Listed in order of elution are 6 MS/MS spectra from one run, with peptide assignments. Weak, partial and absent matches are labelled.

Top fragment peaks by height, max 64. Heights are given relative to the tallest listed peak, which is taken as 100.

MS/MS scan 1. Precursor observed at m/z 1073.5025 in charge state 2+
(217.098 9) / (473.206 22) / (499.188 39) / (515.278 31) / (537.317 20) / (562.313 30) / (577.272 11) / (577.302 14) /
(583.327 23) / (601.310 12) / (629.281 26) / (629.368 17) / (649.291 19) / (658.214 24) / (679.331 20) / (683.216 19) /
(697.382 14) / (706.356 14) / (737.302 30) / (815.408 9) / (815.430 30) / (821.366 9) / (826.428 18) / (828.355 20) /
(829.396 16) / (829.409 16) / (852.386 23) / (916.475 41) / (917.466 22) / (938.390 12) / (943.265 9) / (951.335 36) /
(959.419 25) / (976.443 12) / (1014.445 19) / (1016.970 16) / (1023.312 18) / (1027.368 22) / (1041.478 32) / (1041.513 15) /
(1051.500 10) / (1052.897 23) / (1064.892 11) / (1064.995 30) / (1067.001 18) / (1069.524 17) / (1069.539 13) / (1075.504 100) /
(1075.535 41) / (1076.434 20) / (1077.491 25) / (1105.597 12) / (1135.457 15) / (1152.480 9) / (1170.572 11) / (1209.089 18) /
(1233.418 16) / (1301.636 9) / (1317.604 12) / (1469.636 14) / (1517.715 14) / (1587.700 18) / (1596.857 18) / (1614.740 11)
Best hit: LNSQADSLM(ox)TSSAFDTSQVK, 75%
Peak labels:
(217.098 9) ? / (473.206 22) ? / (499.188 39) ? / (515.278 31) ? / (537.317 20) ? / (562.313 30) y5 / (577.272 11) y11-17(2+) / (577.302 14) ? /
(583.327 23) ? / (601.310 12) ? / (629.281 26) b6 / (629.368 17) ? / (649.291 19) ? / (658.214 24) ? / (679.331 20) ? / (683.216 19) ? /
(697.382 14) ? / (706.356 14) ? / (737.302 30) ? / (815.408 9) ? / (815.430 30) ? / (821.366 9) ? / (826.428 18) ? / (828.355 20) ? /
(829.396 16) ? / (829.409 16) b8 / (852.386 23) y16(2+) / (916.475 41) ? / (917.466 22) ? / (938.390 12) ? / (943.265 9) ? / (951.335 36) ? /
(959.419 25) b9-17 / (976.443 12) b9 / (1014.445 19) ? / (1016.970 16) y19(2+) / (1023.312 18) ? / (1027.368 22) ? / (1041.478 32) ? / (1041.513 15) ? /
(1051.500 10) y10-18 / (1052.897 23) ? / (1064.892 11) ? / (1064.995 30) parent-17(2+) / (1067.001 18) ? / (1069.524 17) y10 / (1069.539 13) ? / (1075.504 100) ? /
(1075.535 41) ? / (1076.434 20) ? / (1077.491 25) b10 / (1105.597 12) ? / (1135.457 15) ? / (1152.480 9) ? / (1170.572 11) y11 / (1209.089 18) ? /
(1233.418 16) ? / (1301.636 9) ? / (1317.604 12) y12 / (1469.636 14) b14 / (1517.715 14) y14 / (1587.700 18) ? / (1596.857 18) ? / (1614.740 11) y15-18

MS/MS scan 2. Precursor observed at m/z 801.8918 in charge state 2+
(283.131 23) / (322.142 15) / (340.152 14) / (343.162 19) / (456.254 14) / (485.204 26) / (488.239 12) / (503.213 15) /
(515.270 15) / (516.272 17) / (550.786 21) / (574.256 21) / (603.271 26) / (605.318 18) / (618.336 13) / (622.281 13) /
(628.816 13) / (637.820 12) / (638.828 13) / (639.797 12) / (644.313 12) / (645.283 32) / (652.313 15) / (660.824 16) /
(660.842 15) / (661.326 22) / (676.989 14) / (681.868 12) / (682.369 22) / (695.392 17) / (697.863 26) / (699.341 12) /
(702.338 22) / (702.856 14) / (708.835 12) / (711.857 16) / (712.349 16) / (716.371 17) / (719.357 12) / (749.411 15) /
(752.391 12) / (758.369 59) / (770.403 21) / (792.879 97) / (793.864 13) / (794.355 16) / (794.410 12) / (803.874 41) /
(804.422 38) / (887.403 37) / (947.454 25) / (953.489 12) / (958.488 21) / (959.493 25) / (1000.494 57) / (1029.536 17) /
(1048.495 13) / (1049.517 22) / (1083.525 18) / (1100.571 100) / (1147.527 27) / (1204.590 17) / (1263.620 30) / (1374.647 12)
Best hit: LDNLM(ox)LELDGT(-h2o)ENK, 40%; or LDNLM(ox)LELD(-h2o)GTENK, 25%; or LDNLM(ox)LELDGTE(-h2o)NK, 20%
Peak labels (top candidate):
(283.131 23) ? / (322.142 15) ? / (340.152 14) ? / (343.162 19) b3 / (456.254 14) b4 / (485.204 26) ? / (488.239 12) ? / (503.213 15) ? /
(515.270 15) ? / (516.272 17) ? / (550.786 21) ? / (574.256 21) ? / (603.271 26) b5 / (605.318 18) ? / (618.336 13) ? / (622.281 13) ? /
(628.816 13) ? / (637.820 12) ? / (638.828 13) ? / (639.797 12) ? / (644.313 12) ? / (645.283 32) y6 / (652.313 15) ? / (660.824 16) ? /
(660.842 15) ? / (661.326 22) ? / (676.989 14) ? / (681.868 12) ? / (682.369 22) ? / (695.392 17) ? / (697.863 26) ? / (699.341 12) b6-17 /
(702.338 22) ? / (702.856 14) ? / (708.835 12) ? / (711.857 16) ? / (712.349 16) ? / (716.371 17) b6 / (719.357 12) ? / (749.411 15) ? /
(752.391 12) ? / (758.369 59) y7 / (770.403 21) ? / (792.879 97) parent-18(2+) / (793.864 13) ? / (794.355 16) ? / (794.410 12) ? / (803.874 41) ? /
(804.422 38) ? / (887.403 37) y8 / (947.454 25) ? / (953.489 12) ? / (958.488 21) b8 / (959.493 25) b8 M+1 / (1000.494 57) y9 / (1029.536 17) ? /
(1048.495 13) ? / (1049.517 22) ? / (1083.525 18) y10-64 / (1100.571 100) ? / (1147.527 27) y10 / (1204.590 17) ? / (1263.620 30) ? / (1374.647 12) y12

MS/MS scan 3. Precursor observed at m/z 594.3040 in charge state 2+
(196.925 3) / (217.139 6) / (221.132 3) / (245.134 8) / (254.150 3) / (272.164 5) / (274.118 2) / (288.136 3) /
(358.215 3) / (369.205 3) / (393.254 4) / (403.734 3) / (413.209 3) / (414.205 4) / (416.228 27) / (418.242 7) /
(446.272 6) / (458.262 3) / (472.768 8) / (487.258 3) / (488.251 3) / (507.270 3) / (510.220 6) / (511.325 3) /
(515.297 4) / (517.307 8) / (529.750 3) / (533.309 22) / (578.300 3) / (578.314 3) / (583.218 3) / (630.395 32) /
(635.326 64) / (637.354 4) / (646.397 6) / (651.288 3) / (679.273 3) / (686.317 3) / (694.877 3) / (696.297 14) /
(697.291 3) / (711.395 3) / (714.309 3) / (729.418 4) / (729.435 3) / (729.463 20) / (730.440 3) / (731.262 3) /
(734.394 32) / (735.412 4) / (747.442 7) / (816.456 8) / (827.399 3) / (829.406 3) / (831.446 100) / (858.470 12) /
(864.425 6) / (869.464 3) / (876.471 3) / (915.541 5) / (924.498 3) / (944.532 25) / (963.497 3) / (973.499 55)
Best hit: DVDE(-h2o)TISWIK, 45%; or DVD(-h2o)ETISWIK, 40%
Peak labels (top candidate):
(196.925 3) ? / (217.139 6) ? / (221.132 3) ? / (245.134 8) ? / (254.150 3) ? / (272.164 5) ? / (274.118 2) ? / (288.136 3) ? /
(358.215 3) ? / (369.205 3) ? / (393.254 4) ? / (403.734 3) ? / (413.209 3) ? / (414.205 4) ? / (416.228 27) ? / (418.242 7) ? /
(446.272 6) y3 / (458.262 3) ? / (472.768 8) ? / (487.258 3) y8(2+) / (488.251 3) ? / (507.270 3) ? / (510.220 6) ? / (511.325 3) ? /
(515.297 4) y4-18 / (517.307 8) ? / (529.750 3) ? / (533.309 22) y4 / (578.300 3) ? / (578.314 3) ? / (583.218 3) ? / (630.395 32) ? /
(635.326 64) ? / (637.354 4) ? / (646.397 6) y5 / (651.288 3) ? / (679.273 3) ? / (686.317 3) ? / (694.877 3) ? / (696.297 14) ? /
(697.291 3) ? / (711.395 3) ? / (714.309 3) ? / (729.418 4) ? / (729.435 3) y6-18 / (729.463 20) ? / (730.440 3) ? / (731.262 3) ? /
(734.394 32) ? / (735.412 4) ? / (747.442 7) y6 / (816.456 8) ? / (827.399 3) ? / (829.406 3) ? / (831.446 100) ? / (858.470 12) y7 /
(864.425 6) ? / (869.464 3) ? / (876.471 3) ? / (915.541 5) ? / (924.498 3) ? / (944.532 25) ? / (963.497 3) ? / (973.499 55) y8

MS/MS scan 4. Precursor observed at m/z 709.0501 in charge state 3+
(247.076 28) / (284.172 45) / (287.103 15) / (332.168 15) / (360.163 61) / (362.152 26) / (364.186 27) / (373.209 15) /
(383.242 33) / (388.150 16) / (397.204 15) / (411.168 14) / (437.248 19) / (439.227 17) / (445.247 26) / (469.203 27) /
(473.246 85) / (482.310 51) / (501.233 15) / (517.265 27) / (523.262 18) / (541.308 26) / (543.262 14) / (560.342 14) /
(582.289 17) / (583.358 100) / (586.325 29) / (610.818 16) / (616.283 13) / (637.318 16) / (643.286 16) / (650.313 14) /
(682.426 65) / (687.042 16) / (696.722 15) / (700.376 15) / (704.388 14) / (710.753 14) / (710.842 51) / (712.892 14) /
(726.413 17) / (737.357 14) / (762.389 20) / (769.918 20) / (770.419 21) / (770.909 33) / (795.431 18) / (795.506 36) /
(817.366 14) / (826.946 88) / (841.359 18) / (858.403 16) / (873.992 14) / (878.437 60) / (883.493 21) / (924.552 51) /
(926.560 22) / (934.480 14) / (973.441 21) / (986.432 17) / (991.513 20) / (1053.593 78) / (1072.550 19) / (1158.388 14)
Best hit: MDILLN(deam)GNTVEELVTVVHK, 95%
Peak labels:
(247.076 28) b2 / (284.172 45) y2 / (287.103 15) ? / (332.168 15) a3 / (360.163 61) b3 / (362.152 26) ? / (364.186 27) ? / (373.209 15) ? /
(383.242 33) y3 / (388.150 16) int. N(deam)GNT / (397.204 15) ? / (411.168 14) ? / (437.248 19) ? / (439.227 17) ? / (445.247 26) a4 / (469.203 27) ? /
(473.246 85) b4 / (482.310 51) y4 / (501.233 15) ? / (517.265 27) ? / (523.262 18) ? / (541.308 26) ? / (543.262 14) ? / (560.342 14) ? /
(582.289 17) ? / (583.358 100) y5 / (586.325 29) b5 / (610.818 16) ? / (616.283 13) ? / (637.318 16) ? / (643.286 16) ? / (650.313 14) ? /
(682.426 65) y6 / (687.042 16) ? / (696.722 15) ? / (700.376 15) ? / (704.388 14) y13-17(2+) / (710.753 14) ? / (710.842 51) ? / (712.892 14) y13(2+) /
(726.413 17) ? / (737.357 14) ? / (762.389 20) ? / (769.918 20) ? / (770.419 21) y14(2+) / (770.909 33) ? / (795.431 18) ? / (795.506 36) y7 /
(817.366 14) ? / (826.946 88) y15(2+) / (841.359 18) ? / (858.403 16) ? / (873.992 14) ? / (878.437 60) ? / (883.493 21) y16(2+) / (924.552 51) y8 /
(926.560 22) ? / (934.480 14) ? / (973.441 21) ? / (986.432 17) ? / (991.513 20) ? / (1053.593 78) y9 / (1072.550 19) b10 / (1158.388 14) ?

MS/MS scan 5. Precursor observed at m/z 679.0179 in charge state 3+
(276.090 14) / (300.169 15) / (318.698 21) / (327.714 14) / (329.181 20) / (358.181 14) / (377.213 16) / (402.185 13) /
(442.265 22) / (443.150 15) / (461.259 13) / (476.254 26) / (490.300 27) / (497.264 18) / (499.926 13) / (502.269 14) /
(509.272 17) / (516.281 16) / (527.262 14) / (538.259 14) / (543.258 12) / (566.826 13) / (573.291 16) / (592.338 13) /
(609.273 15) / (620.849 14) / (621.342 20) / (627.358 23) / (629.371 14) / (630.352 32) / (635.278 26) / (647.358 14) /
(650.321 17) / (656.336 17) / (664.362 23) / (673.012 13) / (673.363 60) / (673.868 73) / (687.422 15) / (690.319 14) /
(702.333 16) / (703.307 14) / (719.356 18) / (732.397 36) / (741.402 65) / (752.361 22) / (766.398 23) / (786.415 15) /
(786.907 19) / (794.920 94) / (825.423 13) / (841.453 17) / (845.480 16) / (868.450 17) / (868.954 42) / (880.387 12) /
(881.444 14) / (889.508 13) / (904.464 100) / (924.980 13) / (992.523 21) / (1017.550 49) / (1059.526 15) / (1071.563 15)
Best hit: ADLFGWSQLIYNHITTR, 99%
Peak labels:
(276.090 14) ? / (300.169 15) ? / (318.698 21) ? / (327.714 14) ? / (329.181 20) int. SQL / (358.181 14) ? / (377.213 16) y3 / (402.185 13) ? /
(442.265 22) int. SQLI / (443.150 15) ? / (461.259 13) ? / (476.254 26) ? / (490.300 27) y4 / (497.264 18) ? / (499.926 13) ? / (502.269 14) ? /
(509.272 17) y8(2+) / (516.281 16) ? / (527.262 14) ? / (538.259 14) ? / (543.258 12) ? / (566.826 13) ? / (573.291 16) ? / (592.338 13) ? /
(609.273 15) ? / (620.849 14) y10-18(2+) / (621.342 20) y10-17(2+) / (627.358 23) y5 / (629.371 14) ? / (630.352 32) ? / (635.278 26) ? / (647.358 14) ? /
(650.321 17) ? / (656.336 17) ? / (664.362 23) y11-18(2+) / (673.012 13) parent-18(3+) / (673.363 60) y11(2+) / (673.868 73) y11(2+) M+1 / (687.422 15) ? / (690.319 14) b6 /
(702.333 16) ? / (703.307 14) ? / (719.356 18) ? / (732.397 36) ? / (741.402 65) y6 / (752.361 22) ? / (766.398 23) y12(2+) / (786.415 15) y13-17(2+) /
(786.907 19) ? / (794.920 94) y13(2+) / (825.423 13) ? / (841.453 17) ? / (845.480 16) ? / (868.450 17) y14(2+) / (868.954 42) ? / (880.387 12) ? /
(881.444 14) ? / (889.508 13) ? / (904.464 100) y7 / (924.980 13) y15(2+) / (992.523 21) ? / (1017.550 49) y8 / (1059.526 15) ? / (1071.563 15) ?

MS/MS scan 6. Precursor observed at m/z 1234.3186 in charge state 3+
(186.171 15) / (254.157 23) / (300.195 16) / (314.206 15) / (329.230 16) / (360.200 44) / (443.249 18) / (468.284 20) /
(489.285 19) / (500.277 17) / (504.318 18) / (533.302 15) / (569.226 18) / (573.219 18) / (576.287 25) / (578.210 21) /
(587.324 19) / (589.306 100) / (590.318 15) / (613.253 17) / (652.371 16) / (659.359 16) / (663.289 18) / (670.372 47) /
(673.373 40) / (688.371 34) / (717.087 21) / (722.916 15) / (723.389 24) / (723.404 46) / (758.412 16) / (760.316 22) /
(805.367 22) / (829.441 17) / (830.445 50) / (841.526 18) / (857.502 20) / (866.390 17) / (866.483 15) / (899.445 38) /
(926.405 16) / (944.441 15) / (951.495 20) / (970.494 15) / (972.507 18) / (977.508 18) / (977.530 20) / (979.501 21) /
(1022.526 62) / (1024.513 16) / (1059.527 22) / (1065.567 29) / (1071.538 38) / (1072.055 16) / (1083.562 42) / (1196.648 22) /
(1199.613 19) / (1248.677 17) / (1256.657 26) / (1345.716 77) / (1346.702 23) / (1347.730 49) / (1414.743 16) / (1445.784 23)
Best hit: SLLELGGNN(deam)AIIAFEDADLSLVVPSALFAAVGTAGQR, 70%; or SLLELGGN(deam)NAIIAFEDADLSLVVPSALFAAVGTAGQR, 20%
Peak labels (top candidate):
(186.171 15) ? / (254.157 23) ? / (300.195 16) ? / (314.206 15) b3 / (329.230 16) ? / (360.200 44) y3 / (443.249 18) b4 / (468.284 20) ? /
(489.285 19) ? / (500.277 17) ? / (504.318 18) ? / (533.302 15) ? / (569.226 18) ? / (573.219 18) ? / (576.287 25) ? / (578.210 21) ? /
(587.324 19) ? / (589.306 100) y6 / (590.318 15) ? / (613.253 17) ? / (652.371 16) b7-18 / (659.359 16) ? / (663.289 18) ? / (670.372 47) b7 /
(673.373 40) y14(2+) / (688.371 34) y7 / (717.087 21) ? / (722.916 15) ? / (723.389 24) ? / (723.404 46) ? / (758.412 16) ? / (760.316 22) ? /
(805.367 22) ? / (829.441 17) ? / (830.445 50) y9 / (841.526 18) ? / (857.502 20) ? / (866.390 17) ? / (866.483 15) ? / (899.445 38) b9 /
(926.405 16) ? / (944.441 15) ? / (951.495 20) ? / (970.494 15) b10 / (972.507 18) ? / (977.508 18) y10 / (977.530 20) y20-18(2+) / (979.501 21) ? /
(1022.526 62) ? / (1024.513 16) ? / (1059.527 22) ? / (1065.567 29) b11-18 / (1071.538 38) ? / (1072.055 16) ? / (1083.562 42) b11 / (1196.648 22) b12 /
(1199.613 19) ? / (1248.677 17) y13 / (1256.657 26) ? / (1345.716 77) y14 / (1346.702 23) ? / (1347.730 49) ? / (1414.743 16) b14 / (1445.784 23) ?

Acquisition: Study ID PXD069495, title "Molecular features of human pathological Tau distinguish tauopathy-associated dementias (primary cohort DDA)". The analysed material came from Homo sapiens. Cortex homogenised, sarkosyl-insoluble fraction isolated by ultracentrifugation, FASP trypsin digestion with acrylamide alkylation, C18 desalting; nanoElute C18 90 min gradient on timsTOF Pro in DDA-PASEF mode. Enzyme used for proteolysis: trypsin. Instrument for these spectra: timsTOF Pro.